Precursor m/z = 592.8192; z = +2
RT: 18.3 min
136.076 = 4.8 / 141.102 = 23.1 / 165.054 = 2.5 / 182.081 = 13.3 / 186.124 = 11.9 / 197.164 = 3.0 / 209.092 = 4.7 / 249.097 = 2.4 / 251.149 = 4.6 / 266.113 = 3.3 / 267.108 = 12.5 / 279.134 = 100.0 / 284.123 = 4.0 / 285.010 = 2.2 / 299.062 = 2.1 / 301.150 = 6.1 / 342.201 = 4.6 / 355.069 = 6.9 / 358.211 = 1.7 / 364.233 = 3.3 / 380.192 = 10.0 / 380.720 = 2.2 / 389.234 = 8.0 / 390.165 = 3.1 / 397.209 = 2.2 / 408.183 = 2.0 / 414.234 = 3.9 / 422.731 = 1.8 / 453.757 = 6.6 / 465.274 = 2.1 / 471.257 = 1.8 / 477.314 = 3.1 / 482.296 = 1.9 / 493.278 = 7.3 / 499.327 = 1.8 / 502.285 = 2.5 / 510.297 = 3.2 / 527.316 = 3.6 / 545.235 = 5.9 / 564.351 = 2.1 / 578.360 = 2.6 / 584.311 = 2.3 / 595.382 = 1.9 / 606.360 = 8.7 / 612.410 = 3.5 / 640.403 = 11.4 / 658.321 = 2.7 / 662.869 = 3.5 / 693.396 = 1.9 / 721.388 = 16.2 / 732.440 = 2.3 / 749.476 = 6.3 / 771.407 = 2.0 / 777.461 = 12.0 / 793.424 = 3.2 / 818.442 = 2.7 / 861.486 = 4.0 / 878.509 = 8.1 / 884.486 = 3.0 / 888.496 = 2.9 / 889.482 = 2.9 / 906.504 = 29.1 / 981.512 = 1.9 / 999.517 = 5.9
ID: K[Carbamidomethyl]DLLLHEPY (possible) or [Carbamidomethyl]-KDLLLHEPY (possible)
Positional isomers that this scan does not fully resolve.
Source protein: Stanniocalcin-2 (Stc2, O88452)
Taxon: Mus musculus
Precursor neutral mass: 1183.624 Da
Peak annotations for the leading candidate:
- immonium Y, 136.076
- y1, 182.081
- int(HE-H2O), 249.097
- int(LH), 251.149
- int(HE), 267.108
- y2, 279.134
- b2-NH3, 284.123
- b2, 301.150
- int(DLL), 342.201
- int(LLH), 364.233
- int(LHE), 380.192
- b6-NH3^2, 380.720
- b6^2, 389.234
- y3-H2O, 390.165
- b3-NH3, 397.209
- b3, 414.234
- b7^2, 453.757
- int(LLLH), 477.314
- b8-H2O^2, 493.278
- a4, 499.327
- b8^2, 502.285
- b4-NH3, 510.297
- b4, 527.316
- y4, 545.235
- parent-NH3^2, 584.311
- a5, 612.410
- b5, 640.403
- y5, 658.321
- y6, 771.407
- b6, 777.461
- a7, 878.509
- y7, 884.486
- b7-H2O, 888.496
- b7-NH3, 889.482
- b7, 906.504
- y8-H2O, 981.512
- y8, 999.517

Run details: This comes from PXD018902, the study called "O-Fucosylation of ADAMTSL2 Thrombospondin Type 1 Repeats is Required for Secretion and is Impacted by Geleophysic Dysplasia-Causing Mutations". The biological source of the sample is Mus musculus. Sample conditions: strain: HEK293T (expression host); material: purified recombinant ADAMTSL2-Myc-6xHis protein. Proteins were proteolysed with chymotrypsin. Acquisition details: instrument Q Exactive, fragmentation HCD.